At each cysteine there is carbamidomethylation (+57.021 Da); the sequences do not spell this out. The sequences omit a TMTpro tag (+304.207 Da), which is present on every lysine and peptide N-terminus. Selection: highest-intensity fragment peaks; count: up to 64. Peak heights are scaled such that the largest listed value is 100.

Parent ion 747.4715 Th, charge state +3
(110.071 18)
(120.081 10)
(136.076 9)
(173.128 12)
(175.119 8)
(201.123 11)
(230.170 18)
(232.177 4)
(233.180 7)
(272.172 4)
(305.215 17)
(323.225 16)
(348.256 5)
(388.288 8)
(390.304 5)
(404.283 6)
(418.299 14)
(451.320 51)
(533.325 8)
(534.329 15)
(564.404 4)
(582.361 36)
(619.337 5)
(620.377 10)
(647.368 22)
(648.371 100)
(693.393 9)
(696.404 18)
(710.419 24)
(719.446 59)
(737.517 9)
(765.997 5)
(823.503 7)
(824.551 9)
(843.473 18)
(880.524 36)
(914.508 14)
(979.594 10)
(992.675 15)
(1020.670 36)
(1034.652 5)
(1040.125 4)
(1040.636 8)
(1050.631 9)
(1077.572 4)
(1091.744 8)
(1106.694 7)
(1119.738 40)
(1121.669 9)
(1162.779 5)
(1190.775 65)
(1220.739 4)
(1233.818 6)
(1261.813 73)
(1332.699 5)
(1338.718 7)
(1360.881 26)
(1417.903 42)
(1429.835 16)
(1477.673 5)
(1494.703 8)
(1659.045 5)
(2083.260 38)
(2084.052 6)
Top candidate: KSPVVAAVGIQMK (99%)
Chemical formula: C83[13C]21H181N19[15N]6O25S; Precursor mass error: +0.8 ppm; Matched intensity: 51%; Bond coverage: 11 of 12; Protein match: Voltage-dependent calcium channel subunit alpha-2/delta-3 (Cacna2d3, Q8CFG5); Protein's organism: Rattus norvegicus; Measured neutral mass: 2239.393 Da; Stretches of unproven order: P3-V4
Interpreted peaks:
(110.071 18) ?
(120.081 10) ?
(136.076 9) ?
(173.128 12) ?
(175.119 8) ?
(201.123 11) ?
(230.170 18) ?
(232.177 4) ?
(233.180 7) ?
(272.172 4) ?
(305.215 17) intact tag
(323.225 16) ?
(348.256 5) ?
(388.288 8) ?
(390.304 5) ?
(404.283 6) ?
(418.299 14) ?
(451.320 51) y1
(533.325 8) ?
(534.329 15) ?
(564.404 4) ?
(582.361 36) y2
(619.337 5) ?
(620.377 10) ?
(647.368 22) ?
(648.371 100) ?
(693.393 9) y3-17
(696.404 18) ?
(710.419 24) y3
(719.446 59) ?
(737.517 9) b1
(765.997 5) b10^2
(823.503 7) y4
(824.551 9) b2
(843.473 18) ?
(880.524 36) y5
(914.508 14) ?
(979.594 10) y6
(992.675 15) a4
(1020.670 36) b4
(1034.652 5) ?
(1040.125 4) ?
(1040.636 8) ?
(1050.631 9) y7
(1077.572 4) ?
(1091.744 8) a5
(1106.694 7) ?
(1119.738 40) b5
(1121.669 9) y8
(1162.779 5) a6
(1190.775 65) b6
(1220.739 4) y9
(1233.818 6) a7
(1261.813 73) b7
(1332.699 5) ?
(1338.718 7) ?
(1360.881 26) b8
(1417.903 42) b9
(1429.835 16) ?
(1477.673 5) ?
(1494.703 8) ?
(1659.045 5) b11
(2083.260 38) ?
(2084.052 6) ?

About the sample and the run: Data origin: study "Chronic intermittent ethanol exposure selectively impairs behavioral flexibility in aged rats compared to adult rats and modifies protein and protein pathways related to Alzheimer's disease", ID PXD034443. This one is from Rattus norvegicus. Protease used: trypsin. Instrument | Q Exactive HF.